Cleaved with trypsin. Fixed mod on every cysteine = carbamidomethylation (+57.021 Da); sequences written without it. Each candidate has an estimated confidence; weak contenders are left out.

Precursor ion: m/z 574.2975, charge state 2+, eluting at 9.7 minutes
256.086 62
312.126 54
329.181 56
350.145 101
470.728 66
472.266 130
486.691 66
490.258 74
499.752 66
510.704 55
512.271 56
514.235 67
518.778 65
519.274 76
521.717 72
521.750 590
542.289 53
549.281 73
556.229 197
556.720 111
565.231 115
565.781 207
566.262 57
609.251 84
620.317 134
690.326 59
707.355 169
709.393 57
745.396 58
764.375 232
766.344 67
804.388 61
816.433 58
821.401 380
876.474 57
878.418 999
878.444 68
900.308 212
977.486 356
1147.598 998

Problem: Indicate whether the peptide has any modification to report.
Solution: No modification to report.

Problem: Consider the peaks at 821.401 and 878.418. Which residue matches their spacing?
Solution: They sit 57.017 apart, and that matches glycine (G) (residue mass 57.021).

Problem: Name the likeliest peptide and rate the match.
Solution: VAVGGGSAIDSSK (prob. 0.99)

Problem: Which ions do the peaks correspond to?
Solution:
mz,ion
329.181,GSAI internal
549.281,y5
565.781,prec-NH3²⁺
620.317,y6
690.326,y7-NH3
707.355,y7
764.375,y8
821.401,y9
878.418,y10
977.486,y11
1147.598,prec

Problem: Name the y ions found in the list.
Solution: y5, y6, y7, y8, y9, y10 and y11.

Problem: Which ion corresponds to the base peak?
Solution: It is y10 at m/z 878.418: the last 10 residues (GGGSAIDSSK), charge 1+.